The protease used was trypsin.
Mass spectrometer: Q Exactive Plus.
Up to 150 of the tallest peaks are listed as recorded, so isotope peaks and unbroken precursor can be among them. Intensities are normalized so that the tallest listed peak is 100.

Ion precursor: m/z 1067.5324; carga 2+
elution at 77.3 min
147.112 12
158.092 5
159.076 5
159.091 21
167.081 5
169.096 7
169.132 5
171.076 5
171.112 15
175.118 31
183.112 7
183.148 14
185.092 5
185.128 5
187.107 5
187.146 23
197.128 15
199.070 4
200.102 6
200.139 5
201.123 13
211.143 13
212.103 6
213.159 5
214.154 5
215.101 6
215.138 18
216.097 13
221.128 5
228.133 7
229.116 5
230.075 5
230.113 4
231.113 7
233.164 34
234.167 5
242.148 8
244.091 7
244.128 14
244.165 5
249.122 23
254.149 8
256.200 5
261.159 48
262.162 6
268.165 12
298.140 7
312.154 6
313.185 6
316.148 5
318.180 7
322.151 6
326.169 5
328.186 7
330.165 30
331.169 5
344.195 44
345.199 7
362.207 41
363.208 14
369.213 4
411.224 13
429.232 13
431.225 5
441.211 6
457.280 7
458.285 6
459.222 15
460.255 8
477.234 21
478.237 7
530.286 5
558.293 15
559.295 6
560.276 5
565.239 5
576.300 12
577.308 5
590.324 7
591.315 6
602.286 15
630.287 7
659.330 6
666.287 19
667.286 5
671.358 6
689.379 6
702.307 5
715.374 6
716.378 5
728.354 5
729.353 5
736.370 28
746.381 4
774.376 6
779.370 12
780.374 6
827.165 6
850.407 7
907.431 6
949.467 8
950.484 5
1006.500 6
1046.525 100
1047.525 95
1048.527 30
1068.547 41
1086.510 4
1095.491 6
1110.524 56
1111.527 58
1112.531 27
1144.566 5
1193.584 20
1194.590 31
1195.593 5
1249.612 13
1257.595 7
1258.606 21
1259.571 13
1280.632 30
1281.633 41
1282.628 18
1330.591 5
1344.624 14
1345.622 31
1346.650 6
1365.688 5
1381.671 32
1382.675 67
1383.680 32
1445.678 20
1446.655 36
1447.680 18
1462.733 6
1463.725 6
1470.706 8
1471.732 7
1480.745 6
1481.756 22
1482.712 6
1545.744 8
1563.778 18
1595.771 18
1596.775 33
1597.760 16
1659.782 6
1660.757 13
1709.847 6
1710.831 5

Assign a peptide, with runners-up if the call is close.
IFTIDVTSFPYAITNEM[Oxidation]R, probability 0.99

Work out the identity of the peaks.
- 158.09: y1-17
- 175.12: y1
- 233.16: a2
- 234.17: a2 isotope
- 261.16: b2
- 262.16: b2 isotope
- 298.14: int(DVT-18)
- 312.15: int(TID-18)
- 316.15: int(DVT)
- 322.15: y2
- 328.19: int(IDV)
- 330.17: int(TID)
- 331.17: int(TID) isotope
- 344.20: b3-18
- 345.20: b3-18 isotope
- 362.21: b3
- 363.21: b3 isotope
- 429.23: int(TIDV)
- 457.28: b4-18
- 477.23: int(FTID)
- 478.24: int(FTID) isotope
- 565.24: y4
- 590.32: b5
- 602.29: y5-64
- 666.29: y5
- 667.29: y5 isotope
- 689.38: b6
- 715.37: y6-64
- 716.38: y6-64 isotope
- 779.37: y6
- 780.37: y6 isotope
- 850.41: y7
- 949.47: y8-64
- 1046.53: y9-64
- 1047.53: y9-64 isotope
- 1048.53: y9-64 2nd isotope
- 1110.52: y9
- 1111.53: y9 isotope
- 1112.53: y9 2nd isotope
- 1257.60: y10
- 1280.63: y11-64
- 1281.63: y11-64 isotope
- 1282.63: y11-64 2nd isotope
- 1344.62: y11
- 1381.67: y12-64
- 1445.68: y12
- 1480.75: y13-64
- 1595.77: y14-64
- 1596.78: y14-64 isotope
- 1659.78: y14

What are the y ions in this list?
y1, y2, y4, y5, y6, y7, y9, y10, y11, y12 and y14.